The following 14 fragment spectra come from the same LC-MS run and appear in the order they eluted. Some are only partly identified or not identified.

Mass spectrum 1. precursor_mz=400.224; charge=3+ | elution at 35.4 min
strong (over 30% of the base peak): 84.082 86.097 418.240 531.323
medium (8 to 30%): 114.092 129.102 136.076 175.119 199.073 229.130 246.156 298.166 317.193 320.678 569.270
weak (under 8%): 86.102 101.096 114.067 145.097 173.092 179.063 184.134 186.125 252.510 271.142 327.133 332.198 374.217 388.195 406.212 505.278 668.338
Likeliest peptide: GGKYYVITAAR, confident, 99%
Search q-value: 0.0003; Neutral mass: 1197.650 Da
Fragment assignments: 84.082 [imm K-NH3] | 86.097 [imm L/I] | 136.076 [imm Y] | 145.097 [internal-TA-CO] | 173.092 [internal-TA] | 175.119 [y1] | 186.125 [internal-GK] | 229.130 [y2-NH3] | 246.156 [y2] | 317.193 [y3] | 327.133 [internal-YY] | 388.195 [b4-H2O] | 406.212 [b4] | 418.240 [y4] | 531.323 [y5] | 569.270 [b5] | 668.338 [b6]

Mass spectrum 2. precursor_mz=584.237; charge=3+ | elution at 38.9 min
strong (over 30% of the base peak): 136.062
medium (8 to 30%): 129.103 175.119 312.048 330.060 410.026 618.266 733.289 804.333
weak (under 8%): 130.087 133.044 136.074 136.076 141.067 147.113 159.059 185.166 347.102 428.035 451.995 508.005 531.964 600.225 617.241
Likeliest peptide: QAAC[+57.0215]DALGC[+57.0215]ADTY[+79.9663]VR, probable, 85%
Neutral mass: 1749.689 Da
Fragment assignments: 133.044 [imm C(cam)] | 136.076 [imm Y] | 175.119 [y1] | 347.102 [internal-AC[+57.0215]D] | 617.241 [b6] | 618.266 [y4] | 733.289 [y5] | 804.333 [y6]

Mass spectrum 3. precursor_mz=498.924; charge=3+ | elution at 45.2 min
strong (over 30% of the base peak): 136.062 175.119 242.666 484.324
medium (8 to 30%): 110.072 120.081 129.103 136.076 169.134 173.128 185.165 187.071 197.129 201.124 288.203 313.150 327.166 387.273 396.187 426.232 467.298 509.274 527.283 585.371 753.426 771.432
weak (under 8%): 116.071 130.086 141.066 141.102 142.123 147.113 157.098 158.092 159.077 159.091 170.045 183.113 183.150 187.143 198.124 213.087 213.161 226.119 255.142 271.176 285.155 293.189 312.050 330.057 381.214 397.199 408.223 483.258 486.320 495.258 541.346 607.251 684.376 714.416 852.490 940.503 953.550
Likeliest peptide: LSGS[+79.9663]VTVGETPVIR, possible, 55%; or LSGSVT[+79.9663]VGETPVIR, possible, 40%; or LS[+79.9663]GSVTVGETPVIR, unlikely, 5%
The peaks do not settle the modification site.
Neutral mass: 1493.750 Da
Fragment assignments, taking the likeliest candidate: 129.103 [internal-VG-CO] | 157.098 [internal-VG] | 158.092 [y1-NH3] | 159.077 [internal-GE-CO] | 169.134 [internal-PV-CO] | 173.128 [a2] | 175.119 [y1] | 183.113 [b2-H2O] | 185.165 [internal-VI-CO] | 187.071 [internal-GE] | 197.129 [internal-PV] | 201.124 [b2] | 213.161 [internal-VI] | 242.666 [y4^2+] | 271.176 [y2-NH3] | 288.203 [y2] | 293.189 [y5^2+] | 327.166 [b4-H3PO4] | 387.273 [y3] | 426.232 [b5-H3PO4] | 467.298 [y4-NH3] | 484.324 [y4] | 527.283 [b6-H3PO4] | 585.371 [y5] | 607.251 [b6-H2O] | 714.416 [y6] | 753.426 [y7-H2O] | 771.432 [y7] | 852.490 [y8-H2O] | 953.550 [y9-H2O]

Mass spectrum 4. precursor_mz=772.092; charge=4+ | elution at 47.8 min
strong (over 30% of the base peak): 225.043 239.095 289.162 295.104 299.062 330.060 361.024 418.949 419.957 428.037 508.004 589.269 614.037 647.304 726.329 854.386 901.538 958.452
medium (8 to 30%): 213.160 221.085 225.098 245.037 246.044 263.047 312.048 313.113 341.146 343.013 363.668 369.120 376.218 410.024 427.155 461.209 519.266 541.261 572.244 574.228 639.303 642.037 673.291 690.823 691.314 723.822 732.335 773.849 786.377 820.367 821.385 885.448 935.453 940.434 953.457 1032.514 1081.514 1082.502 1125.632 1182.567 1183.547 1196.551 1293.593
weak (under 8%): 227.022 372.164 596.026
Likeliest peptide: VLSDSHFVFYNNTTS[+79.9663]PDGAVQHQGDNR, possible, 45%; or VLSDSHFVFYNNTT[+79.9663]SPDGAVQHQGDNR, unlikely, 35%; or VLSDSHFVFY[+79.9663]NNTTSPDGAVQHQGDNR, unlikely, 15%
The peaks do not settle the modification site.
Neutral mass: 3084.339 Da
Fragment assignments, taking the likeliest candidate: 213.160 [b2] | 289.162 [y2] | 341.146 [internal-PDGA] | 363.668 [y6^2+] | 427.155 [internal-SDSH] | 461.209 [y4] | 541.261 [y10^2+] | 572.244 [y5-NH3] | 589.269 [y5] | 647.304 [y12^2+] | 726.329 [y6] | 732.335 [y14-H3PO4^2+] | 786.377 [b7] | 854.386 [y7] | 885.448 [b8] | 935.453 [y8-H2O] | 953.457 [y8] | 1032.514 [b9] | 1081.514 [y10] | 1196.551 [y11] | 1293.593 [y12]

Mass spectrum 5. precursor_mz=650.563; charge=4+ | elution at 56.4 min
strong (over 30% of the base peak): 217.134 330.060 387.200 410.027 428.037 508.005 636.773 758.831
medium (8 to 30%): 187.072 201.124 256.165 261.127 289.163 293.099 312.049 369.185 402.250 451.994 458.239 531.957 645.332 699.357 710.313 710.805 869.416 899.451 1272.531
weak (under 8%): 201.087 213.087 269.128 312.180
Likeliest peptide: SLADAGLAAEIAPFGGEC[+57.0215]SHNEINR, probable, 90%
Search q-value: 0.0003; Neutral mass: 2598.223 Da
Fragment assignments: 201.124 [b2] | 256.165 [internal-LAA] | 289.163 [y2] | 402.250 [y3] | 636.773 [y11^2+] | 645.332 [y5] | 699.357 [b8] | 710.313 [y12^2+] | 758.831 [y13^2+] | 869.416 [y7] | 899.451 [b10] | 1272.531 [y11]

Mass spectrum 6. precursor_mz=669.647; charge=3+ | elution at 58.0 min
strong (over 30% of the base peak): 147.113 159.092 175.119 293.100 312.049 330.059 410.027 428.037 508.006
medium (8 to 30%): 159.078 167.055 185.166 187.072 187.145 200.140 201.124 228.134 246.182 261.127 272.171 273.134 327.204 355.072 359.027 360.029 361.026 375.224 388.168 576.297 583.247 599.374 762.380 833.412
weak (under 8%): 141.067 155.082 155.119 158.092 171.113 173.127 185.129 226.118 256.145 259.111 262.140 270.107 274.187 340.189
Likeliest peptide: GETAM[+15.9949]TINGPWAWSNIDK, probable, 90%
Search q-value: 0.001; Neutral mass: 2005.919 Da
Fragment assignments: 147.113 [y1] | 159.078 [a2] | 159.092 [imm W] | 187.072 [b2] | 262.140 [y2] | 270.107 [b3-H2O] | 375.224 [y3] | 576.297 [y5] | 762.380 [y6] | 833.412 [y7]

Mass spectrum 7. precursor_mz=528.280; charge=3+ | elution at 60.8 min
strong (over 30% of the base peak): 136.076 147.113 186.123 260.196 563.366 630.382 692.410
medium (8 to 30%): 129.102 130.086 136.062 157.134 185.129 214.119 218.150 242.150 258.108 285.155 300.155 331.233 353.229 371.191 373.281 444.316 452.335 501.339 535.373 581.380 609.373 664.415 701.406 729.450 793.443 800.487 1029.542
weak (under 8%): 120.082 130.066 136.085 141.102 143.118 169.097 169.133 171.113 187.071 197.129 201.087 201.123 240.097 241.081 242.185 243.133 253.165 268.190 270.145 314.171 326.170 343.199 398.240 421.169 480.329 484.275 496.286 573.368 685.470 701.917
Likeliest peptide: T[+79.9663]LRPLEYGEALLK, confident, 99%
Neutral mass: 1581.818 Da
Fragment assignments: 129.102 [y1-H2O] | 130.086 [y1-NH3] | 136.076 [imm Y] | 147.113 [y1] | 157.134 [internal-AL-CO] | 185.129 [internal-AL] | 187.071 [internal-GE] | 197.129 [b2-H3PO4] | 201.087 [internal-EA] | 240.097 [internal-GEA-H2O] | 242.185 [y2-H2O] | 243.133 [internal-LE] | 258.108 [internal-GEA] | 260.196 [y2] | 314.171 [internal-EAL] | 353.229 [b3-H3PO4] | 371.191 [internal-GEAL] | 373.281 [y3] | 421.169 [internal-YGEA] | 444.316 [y4] | 480.329 [internal-LRPL] | 496.286 [internal-RPLE] | 563.366 [b5-H3PO4] | 573.368 [y5] | 630.382 [y6] | 692.410 [b6-H3PO4] | 701.406 [y12^2+] | 793.443 [y7]
Another precursor seems to contribute: NVALEEQAVEAVLAK [z=3] - 214.119 [b2] | 218.150 [y2] | 285.155 [b3] | 331.233 [y3] | 398.240 [b4] | 501.339 [y5] | 729.450 [y7] | 800.487 [y8]

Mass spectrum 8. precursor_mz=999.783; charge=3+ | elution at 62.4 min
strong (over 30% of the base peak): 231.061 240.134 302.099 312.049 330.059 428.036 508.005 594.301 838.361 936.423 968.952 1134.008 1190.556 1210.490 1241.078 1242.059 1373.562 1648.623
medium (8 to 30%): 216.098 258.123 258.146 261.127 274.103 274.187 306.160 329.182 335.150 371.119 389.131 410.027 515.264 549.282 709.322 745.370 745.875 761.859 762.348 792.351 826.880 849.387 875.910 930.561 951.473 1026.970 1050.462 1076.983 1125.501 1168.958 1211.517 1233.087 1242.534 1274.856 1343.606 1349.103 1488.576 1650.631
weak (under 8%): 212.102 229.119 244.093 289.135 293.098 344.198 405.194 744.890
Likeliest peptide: DDASQTLNTDWVEWNRLDEDQQYR, confident, 99%
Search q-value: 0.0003; Neutral mass: 2996.327 Da
Fragment assignments: 231.061 [b2] | 274.103 [a3] | 302.099 [b3] | 329.182 [internal-TLN] | 371.119 [b4-H2O] | 389.131 [b4] | 594.301 [y4] | 709.322 [y5] | 761.859 [y11^2+] | 838.361 [y6] | 875.910 [y13^2+] | 968.952 [y14^2+] | 1076.983 [y16^2+] | 1125.501 [y17-NH3^2+] | 1134.008 [y17^2+] | 1190.556 [y18^2+] | 1241.078 [y19^2+]

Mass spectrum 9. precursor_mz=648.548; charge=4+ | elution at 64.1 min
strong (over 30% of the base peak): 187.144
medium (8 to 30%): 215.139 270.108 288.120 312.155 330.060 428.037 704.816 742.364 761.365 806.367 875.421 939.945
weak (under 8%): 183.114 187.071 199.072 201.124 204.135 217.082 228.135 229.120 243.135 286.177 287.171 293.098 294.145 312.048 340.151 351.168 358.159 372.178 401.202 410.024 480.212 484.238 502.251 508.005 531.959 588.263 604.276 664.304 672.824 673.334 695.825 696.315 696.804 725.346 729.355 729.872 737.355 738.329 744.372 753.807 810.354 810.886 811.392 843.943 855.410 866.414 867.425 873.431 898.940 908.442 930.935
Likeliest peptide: TLADTLEEVLNSSADKS[+79.9663]KEEM[+15.9949]GK, likely, 70%; or TLADTLEEVLNSS[+79.9663]ADKSKEEM[+15.9949]GK, unlikely, 20%; or TLADTLEEVLNS[+79.9663]SADKSKEEM[+15.9949]GK, unlikely, 10%
The peaks do not settle the modification site.
Neutral mass: 2590.163 Da
Fragment assignments, taking the likeliest candidate: 187.071 [internal-AD] | 187.144 [a2] | 199.072 [internal-DT-H2O] | 201.124 [internal-EV-CO] | 204.135 [y2] | 215.139 [b2] | 217.082 [internal-DT] | 228.135 [internal-LN] | 229.120 [internal-EV] | 243.135 [internal-LE] | 270.108 [internal-ADT-H2O] | 286.177 [b3] | 287.171 [y3-CH4SO] | 288.120 [internal-ADT] | 340.151 [internal-EEV-H2O] | 351.168 [y3] | 358.159 [internal-EEV] | 372.178 [internal-LEE] | 401.202 [b4] | 480.212 [y4] | 484.238 [b5-H2O] | 502.251 [b5] | 604.276 [y11-H3PO4^2+] | 704.816 [y13-H3PO4^2+] | 737.355 [y6] | 744.372 [b7] | 753.807 [y13^2+] | 761.365 [y14-H3PO4^2+] | 806.367 [y7-H3PO4] | 810.354 [y14^2+] | 810.886 [y15-H3PO4^2+] | 811.392 [y15-H3PO4^2+ isotope] | 855.410 [b8-H2O] | 873.431 [b8] | 875.421 [y16-H3PO4^2+] | 939.945 [y17-H3PO4^2+]

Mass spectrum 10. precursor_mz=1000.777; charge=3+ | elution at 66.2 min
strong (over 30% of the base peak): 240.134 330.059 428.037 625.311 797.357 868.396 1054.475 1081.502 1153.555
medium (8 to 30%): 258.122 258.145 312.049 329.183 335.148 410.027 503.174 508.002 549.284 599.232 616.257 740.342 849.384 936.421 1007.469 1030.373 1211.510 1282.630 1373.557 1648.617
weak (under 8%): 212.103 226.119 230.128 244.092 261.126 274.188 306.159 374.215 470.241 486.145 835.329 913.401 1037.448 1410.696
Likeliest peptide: TGDDNINWENNDTTGSLVWAGDTYWR, probable, 90%
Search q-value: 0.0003; Neutral mass: 2999.309 Da
Fragment assignments: 230.128 [internal-WA-CO] | 244.092 [internal-EN] | 258.122 [internal-WA] | 486.145 [b5-NH3] | 503.174 [b5] | 599.232 [b6-NH3] | 616.257 [b6] | 625.311 [y4] | 740.342 [y5] | 797.357 [y6] | 868.396 [y7] | 1037.448 [y8-NH3] | 1054.475 [y8] | 1153.555 [y9] | 1410.696 [y12]
Another precursor seems to contribute: ASVAWFFEGC[+57.0215]GHC[+57.0215]DYC[+57.0215]NSGNETLC[+57.0215]R [z=3] - 258.145 [b3] | 329.183 [b4] | 335.148 [y2] | 549.284 [y4] | 849.384 [y7] | 936.421 [y8] | 1373.557 [y11] | 1648.617 [y13]

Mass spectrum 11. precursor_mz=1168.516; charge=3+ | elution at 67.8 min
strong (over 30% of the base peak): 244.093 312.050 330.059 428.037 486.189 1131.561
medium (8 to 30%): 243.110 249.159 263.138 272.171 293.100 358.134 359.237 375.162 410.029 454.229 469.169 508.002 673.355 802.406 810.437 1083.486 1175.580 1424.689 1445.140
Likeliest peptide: DQNQIPELNVYQC[+57.0215]GTY[+79.9663]TMHSLEEAQDIAR, unlikely, 30%; or DQNQIPELNVY[+79.9663]QC[+57.0215]GTYTMHSLEEAQDIAR, unlikely, 25%; or DQNQIPELNVYQC[+57.0215]GTYT[+79.9663]MHSLEEAQDIAR, unlikely, 20%; or DQNQIPELNVYQC[+57.0215]GT[+79.9663]YTMHSLEEAQDIAR, unlikely, 15%
The peaks do not settle the modification site.
Neutral mass: 3502.526 Da
Fragment assignments, taking the likeliest candidate: 243.110 [internal-QN] | 244.093 [b2] | 263.138 [internal-VY] | 358.134 [b3] | 359.237 [y3] | 454.229 [internal-PELN] | 469.169 [b4-NH3] | 486.189 [b4] | 673.355 [y6] | 802.406 [y7] | 1131.561 [y10] | 1424.689 [b12-H2O]

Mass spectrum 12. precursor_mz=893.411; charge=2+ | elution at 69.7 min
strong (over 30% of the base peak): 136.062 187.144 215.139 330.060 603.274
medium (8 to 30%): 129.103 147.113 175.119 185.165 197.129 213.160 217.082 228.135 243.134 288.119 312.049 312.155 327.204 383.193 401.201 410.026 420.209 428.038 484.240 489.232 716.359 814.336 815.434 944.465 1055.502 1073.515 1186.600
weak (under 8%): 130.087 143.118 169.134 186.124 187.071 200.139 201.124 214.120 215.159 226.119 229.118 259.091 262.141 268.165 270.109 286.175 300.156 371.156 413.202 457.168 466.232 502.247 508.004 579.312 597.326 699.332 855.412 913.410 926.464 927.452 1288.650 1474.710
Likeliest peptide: TLADTLEEVLNS[+79.9663]SADK, probable, 95%
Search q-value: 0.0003; Neutral mass: 1784.807 Da
Fragment assignments: 129.103 [y1-H2O] | 130.087 [y1-NH3] | 147.113 [y1] | 185.165 [internal-VL-CO] | 187.071 [internal-AD] | 187.144 [a2] | 197.129 [b2-H2O] | 200.139 [internal-LN-CO] | 201.124 [internal-EV-CO] | 213.160 [internal-VL] | 215.139 [b2] | 217.082 [internal-DT] | 228.135 [internal-LN] | 229.118 [internal-EV] | 243.134 [internal-LE] | 259.091 [internal-EE] | 262.141 [y2] | 268.165 [b3-H2O] | 270.109 [internal-ADT-H2O] | 286.175 [b3] | 288.119 [internal-ADT] | 300.156 [internal-LAD] | 327.204 [internal-VLN] | 383.193 [b4-H2O] | 401.201 [b4] | 420.209 [y4] | 484.240 [b5-H2O] | 489.232 [y5-H3PO4] | 502.247 [b5] | 597.326 [b6-H2O] | 603.274 [y6-H3PO4] | 716.359 [y7-H3PO4] | 814.336 [y7] | 815.434 [y8-H3PO4] | 855.412 [b8-H2O] | 913.410 [y8] | 944.465 [y9-H3PO4] | 1073.515 [y10-H3PO4] | 1186.600 [y11-H3PO4]

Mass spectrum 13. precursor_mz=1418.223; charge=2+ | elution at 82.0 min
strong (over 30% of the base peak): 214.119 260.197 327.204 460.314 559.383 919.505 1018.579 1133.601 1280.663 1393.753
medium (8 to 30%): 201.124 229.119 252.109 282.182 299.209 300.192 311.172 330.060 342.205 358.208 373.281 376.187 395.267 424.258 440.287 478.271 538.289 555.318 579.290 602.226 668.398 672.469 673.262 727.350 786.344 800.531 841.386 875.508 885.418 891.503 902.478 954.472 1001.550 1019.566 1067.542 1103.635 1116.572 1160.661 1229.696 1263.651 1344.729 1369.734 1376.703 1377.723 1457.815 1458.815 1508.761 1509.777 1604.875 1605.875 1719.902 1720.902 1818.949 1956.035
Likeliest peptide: NVLLDLNHVDFIDS[+79.9663]SC[+57.0215]LGALVSILK, probable, 85%; or NVLLDLNHVDFIDSS[+79.9663]C[+57.0215]LGALVSILK, unlikely, 15%
The peaks do not settle the modification site.
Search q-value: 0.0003; Neutral mass: 2834.431 Da
Fragment assignments, taking the likeliest candidate: 201.124 [internal-SI] | 214.119 [b2] | 229.119 [internal-LD] | 252.109 [internal-NH] | 260.197 [y2] | 282.182 [internal-LVS-H2O] | 299.209 [a3] | 300.192 [internal-LVS] | 327.204 [b3] | 342.205 [internal-LLD] | 373.281 [y3] | 376.187 [internal-DFI] | 440.287 [b4] | 460.314 [y4] | 538.289 [b5-NH3] | 555.318 [b5] | 559.383 [y5] | 668.398 [b6] | 672.469 [y6] | 800.531 [y8] | 891.503 [a8] | 902.478 [b8-NH3] | 919.505 [b8] | 1001.550 [b9-NH3] | 1018.579 [b9] | 1116.572 [b10-NH3] | 1133.601 [b10] | 1160.661 [y11] | 1229.696 [y12-H3PO4] | 1263.651 [b11-NH3] | 1280.663 [b11] | 1344.729 [y13-H3PO4] | 1376.703 [b12-NH3] | 1393.753 [b12] | 1457.815 [y14-H3PO4] | 1458.815 [y14-H3PO4 isotope] | 1508.761 [b13] | 1509.777 [b13 isotope] | 1604.875 [y15-H3PO4] | 1605.875 [y15-H3PO4 isotope] | 1719.902 [y16-H3PO4] | 1720.902 [y16-H3PO4 isotope] | 1818.949 [y17-H3PO4] | 1956.035 [y18-H3PO4]

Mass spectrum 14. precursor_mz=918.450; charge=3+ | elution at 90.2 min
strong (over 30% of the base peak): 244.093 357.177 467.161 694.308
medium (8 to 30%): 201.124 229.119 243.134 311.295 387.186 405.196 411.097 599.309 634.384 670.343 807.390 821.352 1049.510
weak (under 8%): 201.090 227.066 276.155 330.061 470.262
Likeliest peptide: DQIIEAVSAMSVM[+15.9949]DVVELISAMEEK, possible, 45%; or DQIIEAVSAM[+15.9949]SVMDVVELISAMEEK, possible, 45%
The peaks do not settle the modification site.
Neutral mass: 2752.328 Da
Fragment assignments, taking the likeliest candidate: 201.124 [internal-IS] | 227.066 [b2-NH3] | 229.119 [internal-VE] | 243.134 [internal-IE] | 244.093 [b2] | 276.155 [y2] | 357.177 [b3] | 387.186 [y3-H2O] | 405.196 [y3] | 470.262 [b4] | 599.309 [b5] | 670.343 [b6] | 694.308 [y6] | 807.390 [y7] | 1049.510 [y9]

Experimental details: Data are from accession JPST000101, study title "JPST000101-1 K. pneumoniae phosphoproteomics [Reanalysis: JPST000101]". The biological material was derived from Klebsiella pneumoniae. Sample conditions: extract: phosphopeptide enrichment. Peptides were generated by digestion with trypsin. Spectra from TripleTOF 5600.